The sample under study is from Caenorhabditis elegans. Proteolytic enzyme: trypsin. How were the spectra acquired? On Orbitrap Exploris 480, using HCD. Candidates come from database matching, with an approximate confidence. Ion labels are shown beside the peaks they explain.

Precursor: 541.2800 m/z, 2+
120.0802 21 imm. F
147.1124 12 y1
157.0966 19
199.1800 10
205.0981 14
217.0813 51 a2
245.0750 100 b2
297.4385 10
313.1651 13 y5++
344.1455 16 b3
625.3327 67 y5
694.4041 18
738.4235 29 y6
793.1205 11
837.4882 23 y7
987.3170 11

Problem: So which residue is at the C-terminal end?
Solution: Lysine, i.e. K.

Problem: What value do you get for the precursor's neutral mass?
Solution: That works out to 1080.545 Da: (m/z − 1.00728) × 2.

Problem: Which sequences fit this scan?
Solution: DEVLPSFFK (very high, 98%)

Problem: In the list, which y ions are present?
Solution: y1, y5, y6 and y7.

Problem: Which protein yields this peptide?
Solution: Splicing factor 3B subunit 1 domain-containing protein (sftb-1, G5EEQ8), residues 826 to 834.

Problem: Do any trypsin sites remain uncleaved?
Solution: Zero missed sites.

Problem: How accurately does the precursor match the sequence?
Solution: The m/z calculates to 541.2819, so the error is -3.4 ppm.